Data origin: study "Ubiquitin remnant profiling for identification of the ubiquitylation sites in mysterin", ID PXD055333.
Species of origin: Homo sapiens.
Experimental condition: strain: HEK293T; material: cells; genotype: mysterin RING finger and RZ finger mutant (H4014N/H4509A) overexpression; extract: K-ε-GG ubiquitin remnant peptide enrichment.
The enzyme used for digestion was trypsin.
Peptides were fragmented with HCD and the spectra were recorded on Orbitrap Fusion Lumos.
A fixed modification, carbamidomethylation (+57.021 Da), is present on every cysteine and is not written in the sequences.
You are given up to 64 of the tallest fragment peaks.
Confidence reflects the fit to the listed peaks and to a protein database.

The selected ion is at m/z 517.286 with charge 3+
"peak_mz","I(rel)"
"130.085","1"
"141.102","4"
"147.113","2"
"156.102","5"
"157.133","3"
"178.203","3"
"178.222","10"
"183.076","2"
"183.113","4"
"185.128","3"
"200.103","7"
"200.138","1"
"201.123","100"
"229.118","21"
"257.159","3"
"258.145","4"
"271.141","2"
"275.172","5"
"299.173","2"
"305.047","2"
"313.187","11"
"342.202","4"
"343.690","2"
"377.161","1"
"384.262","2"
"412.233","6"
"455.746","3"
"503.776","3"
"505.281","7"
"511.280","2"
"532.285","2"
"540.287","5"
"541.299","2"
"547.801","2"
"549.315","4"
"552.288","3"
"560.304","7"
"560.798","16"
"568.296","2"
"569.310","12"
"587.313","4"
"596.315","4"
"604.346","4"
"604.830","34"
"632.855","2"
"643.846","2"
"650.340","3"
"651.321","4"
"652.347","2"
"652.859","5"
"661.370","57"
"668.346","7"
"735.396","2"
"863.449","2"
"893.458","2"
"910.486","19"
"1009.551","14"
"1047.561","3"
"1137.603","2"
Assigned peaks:
147.113,y1 +K
275.172,y2 +Q
412.233,y3 +H
540.287,y4 +Q
668.346,y5 +Q
910.486,y6 +K[+114.0429]
455.746,y6++
1009.551,y7 +V
505.281,y7++
1137.603,y8 +Q
569.310,y8++
604.830,y9++ +A
661.370,y10++ +L
229.118,b2 +DI
342.202,b3 +L
541.299,b5 +AQ
130.085,y1-NH3
257.159,y2-H2O
258.145,y2-NH3
651.321,y5-NH3
893.458,y6-NH3
596.315,y9-NH3++
652.859,y10-NH3++
201.123,a2
511.280,precursor-H2O+++
157.133,int. LA-CO
185.128,int. LA
200.103,int. AQ
299.173,int. AQV
313.187,int. LAQ
Proposed sequence: DILAQVK[+114.0429]QQHQK (99%)
Matched intensity: 78% | Backbone bonds with an ion: 10 of 11 | From protein: Insulin-like growth factor 2 mRNA-binding protein 1 (IGF2BP1, Q9NZI8) | Position in protein: 555-566 | Neutral mass: 1548.836 Da | Order taken from the database: D1-I2